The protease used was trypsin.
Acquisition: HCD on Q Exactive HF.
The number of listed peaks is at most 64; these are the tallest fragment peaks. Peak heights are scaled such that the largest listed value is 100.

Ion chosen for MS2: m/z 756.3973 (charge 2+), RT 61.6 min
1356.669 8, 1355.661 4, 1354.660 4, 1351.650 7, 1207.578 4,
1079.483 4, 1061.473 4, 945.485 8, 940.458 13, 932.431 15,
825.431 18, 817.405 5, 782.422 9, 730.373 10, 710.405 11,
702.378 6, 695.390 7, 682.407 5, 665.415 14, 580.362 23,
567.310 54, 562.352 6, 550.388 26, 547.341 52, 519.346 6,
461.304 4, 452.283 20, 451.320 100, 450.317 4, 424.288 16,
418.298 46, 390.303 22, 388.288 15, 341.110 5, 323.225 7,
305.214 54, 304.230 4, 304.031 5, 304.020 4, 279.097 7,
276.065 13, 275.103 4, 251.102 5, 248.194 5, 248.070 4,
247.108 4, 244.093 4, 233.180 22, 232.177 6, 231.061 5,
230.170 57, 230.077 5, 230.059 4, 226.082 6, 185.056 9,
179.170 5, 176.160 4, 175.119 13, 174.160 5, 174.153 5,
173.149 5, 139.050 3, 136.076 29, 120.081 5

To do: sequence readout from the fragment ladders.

Since the precursor at m/z 756.3973 has charge 2+, its neutral mass is 1510.780 Da.

From the C-terminus, the y series, with water plus one proton (19.018) as its origin:
y1 451.320: +432.302 = K(+304.21)
y2 580.362: +129.042 = E
y3 695.390: +115.028 = D
y4 782.422: +87.032 = S
y5 945.485: +163.063 = Y
Final y -> MH+: 566.30 = perhaps D + F, or M + M, after taking off the terminal +304.21 (order unknown)

b series, N-terminal end first, starting from the mass of a proton (1.007):
b1 452.283: +451.276 = F with the terminal +304.21
b2 567.310: +115.027 = D
b3 730.373: +163.063 = Y
b4 817.405: +87.032 = S
b5 932.431: +115.026 = D
b6 1061.473: +129.042 = E
Step from the final b ion to the whole peptide (MH+ - H2O): 432.30 = K(+304.21)

Assigned peptide [TMTpro]-FDYSDEK[TMTpro], theoretical mass 1510.780 Da.

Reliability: very high, 99%
Fragment assignments: 451.32 is y(1); 580.36 is y(2); 695.39 is y(3); 782.42 is y(4); 945.49 is y(5); 452.28 is b(1); 567.31 is b(2); 730.37 is b(3); 817.41 is b(4); 932.43 is b(5); 1061.47 is b(6); 562.35 is y(2)-H2O; 424.29 is a(1); 702.38 is a(3); 120.08 is Imm-F; 136.08 is Imm-Y; 305.21 is whole tag